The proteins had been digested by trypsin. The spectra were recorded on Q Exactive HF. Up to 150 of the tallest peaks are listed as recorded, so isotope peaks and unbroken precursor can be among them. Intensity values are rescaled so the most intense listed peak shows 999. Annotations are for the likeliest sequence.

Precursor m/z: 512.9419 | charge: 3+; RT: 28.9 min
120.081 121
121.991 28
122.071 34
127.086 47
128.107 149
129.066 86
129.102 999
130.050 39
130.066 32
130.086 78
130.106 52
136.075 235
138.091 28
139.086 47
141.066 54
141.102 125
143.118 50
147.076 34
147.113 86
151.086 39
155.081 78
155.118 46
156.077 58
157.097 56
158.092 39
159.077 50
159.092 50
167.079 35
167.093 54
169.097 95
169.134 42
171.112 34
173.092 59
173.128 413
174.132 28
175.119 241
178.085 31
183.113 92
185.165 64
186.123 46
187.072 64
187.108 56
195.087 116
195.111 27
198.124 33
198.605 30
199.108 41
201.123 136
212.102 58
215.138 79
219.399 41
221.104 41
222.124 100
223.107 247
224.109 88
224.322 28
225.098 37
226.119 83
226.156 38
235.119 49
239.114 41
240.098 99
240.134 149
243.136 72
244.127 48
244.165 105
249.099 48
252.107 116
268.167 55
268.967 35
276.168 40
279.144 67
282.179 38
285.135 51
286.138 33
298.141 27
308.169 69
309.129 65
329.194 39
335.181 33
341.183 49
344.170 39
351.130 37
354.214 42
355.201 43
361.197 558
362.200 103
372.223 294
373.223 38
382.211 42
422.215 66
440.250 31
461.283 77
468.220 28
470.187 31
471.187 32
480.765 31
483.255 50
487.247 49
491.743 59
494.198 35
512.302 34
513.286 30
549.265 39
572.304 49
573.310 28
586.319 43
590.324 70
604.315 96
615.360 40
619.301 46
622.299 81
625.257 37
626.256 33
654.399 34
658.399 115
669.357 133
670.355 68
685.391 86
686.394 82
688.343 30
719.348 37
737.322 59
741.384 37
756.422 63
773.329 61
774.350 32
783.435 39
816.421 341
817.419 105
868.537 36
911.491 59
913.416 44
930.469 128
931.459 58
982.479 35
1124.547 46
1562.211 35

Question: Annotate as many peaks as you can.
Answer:
175.12  y1 +R
276.17  y2 +T
461.28  y4 +GK
590.32  y5 +E
816.42  y7 +PE
930.47  y8 +N
1124.55  y10 +GH
201.12  b2 +VT
361.20  b7^2
158.09  y1-NH3
183.11  b2-H2O
282.18  b3-H2O
173.13  a2
308.17  int. IGH
309.13  int. GHN
422.22  int. IGHN
470.19  int. NPEE
174.13  a2 M+1
817.42  y7 M+1

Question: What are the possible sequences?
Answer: VTVIGHNPEEGKTR
ID confidence: 0.99

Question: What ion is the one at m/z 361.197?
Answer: Peak m/z 361.197 -> b7^2: the first 7 residues (VTVIGHN), charge 2+.

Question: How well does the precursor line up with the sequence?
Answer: Error -1.1 ppm vs. calculated m/z 512.9425.

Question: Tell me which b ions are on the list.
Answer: b2 and b7.

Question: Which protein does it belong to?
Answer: 60S ribosomal protein L2A (An17g01360, A0A254TZU8, Aspergillus niger), residues 134 to 147 (shared; other genes: 5).